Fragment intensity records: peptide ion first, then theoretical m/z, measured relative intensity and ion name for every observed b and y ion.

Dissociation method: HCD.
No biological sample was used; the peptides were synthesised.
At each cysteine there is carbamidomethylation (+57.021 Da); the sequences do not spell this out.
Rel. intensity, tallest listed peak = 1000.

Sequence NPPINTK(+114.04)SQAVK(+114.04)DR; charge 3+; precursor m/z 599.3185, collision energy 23
• 175.119	20 (y1+)
• 212.103	170 (b2+)
• 290.146	40 (y2+)
• 316.180	20 (y4++)
• 422.240	20 (b4+)
• 440.238	10 (b7++)
• 459.244	40 (y7++)
• 483.754	10 (b8++)
• 532.284	130 (y3+)
• 536.283	30 (b5+)
• 580.313	40 (y8++)
• 583.302	20 (b10++)
• 630.836	20 (y9++)
• 631.352	160 (y4+)
• 632.836	30 (b11++)
• 687.858	70 (y10++)
• 702.389	180 (y5+)
• 744.400	30 (y11++)
• 792.926	1000 (y12++)
• 830.448	40 (y6+)
• 841.453	80 (y13++)
• 879.468	20 (b7+)
• 917.480	70 (y7+)

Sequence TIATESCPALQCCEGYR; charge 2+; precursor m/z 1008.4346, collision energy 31
• 175.119	70 (y1+)
• 215.139	300 (b2+)
• 286.176	160 (b3+)
• 387.224	40 (b4+)
• 395.204	150 (y3+)
• 524.246	40 (y4+)
• 627.274	70 (y10++)
• 684.277	40 (y5+)
• 707.289	40 (y11++)
• 844.308	270 (y6+)
• 972.366	340 (y7+)
• 1085.450	140 (y8+)
• 1156.487	60 (y9+)
• 1253.540	1000 (y10+)
• 1413.571	170 (y11+)
• 1500.603	300 (y12+)
• 1629.645	60 (y13+)

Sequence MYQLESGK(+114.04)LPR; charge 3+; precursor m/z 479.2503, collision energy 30
• 175.119	150 (y1+)
• 272.172	950 (y2+)
• 295.111	210 (b2+)
• 314.200	120 (y4++)
• 342.711	70 (y5++)
• 385.256	590 (y3+)
• 386.227	160 (y6++)
• 423.170	260 (b3+)
• 450.749	40 (y7++)
• 507.291	80 (y8++)
• 536.254	80 (b4+)
• 571.320	60 (y9++)
• 627.394	190 (y4+)
• 652.852	110 (y10++)
• 665.296	40 (b5+)
• 684.415	460 (y5+)
• 771.447	1000 (y6+)
• 900.490	720 (y7+)
• 1013.574	640 (y8+)